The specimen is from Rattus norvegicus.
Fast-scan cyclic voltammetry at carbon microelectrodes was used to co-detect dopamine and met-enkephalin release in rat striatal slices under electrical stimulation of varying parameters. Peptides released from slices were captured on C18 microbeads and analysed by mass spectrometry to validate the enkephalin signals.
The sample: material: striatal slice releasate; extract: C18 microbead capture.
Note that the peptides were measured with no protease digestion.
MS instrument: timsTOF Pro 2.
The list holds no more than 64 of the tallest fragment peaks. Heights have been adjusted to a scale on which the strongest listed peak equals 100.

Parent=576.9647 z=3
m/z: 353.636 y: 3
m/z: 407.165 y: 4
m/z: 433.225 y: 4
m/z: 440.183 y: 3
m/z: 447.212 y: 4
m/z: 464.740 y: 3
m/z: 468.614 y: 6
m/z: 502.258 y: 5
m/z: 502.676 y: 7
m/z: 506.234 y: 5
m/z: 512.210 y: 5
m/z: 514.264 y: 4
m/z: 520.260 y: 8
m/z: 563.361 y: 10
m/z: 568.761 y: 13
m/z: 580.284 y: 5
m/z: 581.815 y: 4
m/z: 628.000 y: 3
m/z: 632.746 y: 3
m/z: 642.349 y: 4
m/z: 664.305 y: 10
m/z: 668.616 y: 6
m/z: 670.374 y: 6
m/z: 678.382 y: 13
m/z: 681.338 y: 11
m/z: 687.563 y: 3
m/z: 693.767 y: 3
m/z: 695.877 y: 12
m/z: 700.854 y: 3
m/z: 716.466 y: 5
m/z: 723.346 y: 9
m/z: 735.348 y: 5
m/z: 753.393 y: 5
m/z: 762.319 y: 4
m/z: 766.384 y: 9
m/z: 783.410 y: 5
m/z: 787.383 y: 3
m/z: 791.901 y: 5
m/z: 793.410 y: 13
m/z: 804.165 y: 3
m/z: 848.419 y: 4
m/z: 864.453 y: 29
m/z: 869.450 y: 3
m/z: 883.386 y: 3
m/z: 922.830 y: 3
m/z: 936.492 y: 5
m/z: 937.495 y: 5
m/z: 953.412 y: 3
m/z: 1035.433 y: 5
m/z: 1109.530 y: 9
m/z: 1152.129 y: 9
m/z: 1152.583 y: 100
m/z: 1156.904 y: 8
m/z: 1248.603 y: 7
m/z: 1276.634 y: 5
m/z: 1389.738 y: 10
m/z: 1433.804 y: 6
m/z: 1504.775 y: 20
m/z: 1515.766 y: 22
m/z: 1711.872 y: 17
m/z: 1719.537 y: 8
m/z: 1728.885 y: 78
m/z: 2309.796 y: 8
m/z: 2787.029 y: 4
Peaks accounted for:
563.361	y4
678.382	y5
793.410	y6
864.453	y7
1389.738	y12
1504.775	y13
502.258	y13^3+
681.338	b6
433.225	b8^2+
936.492	b9
735.348	b13^2+
791.901	b14^2+
664.305	b6-17
848.419	b8-17
783.410	b14-17^2+
1728.885	parent
937.495	b9 iso1
ID: [Gln->pyro-Glu]-QIDNARLAADDFRLK [99%]
Mods: cyclisation to pyroglutamate on the N-terminus | Error: -13.4 ppm | Matched intensity: 38% | Backbone bonds with an ion: 9 of 14 | Precursor neutral mass: 1727.872 Da | Order not fixed by the main ion series: Q1-I2, N4-R6, L7-A8, F12-R13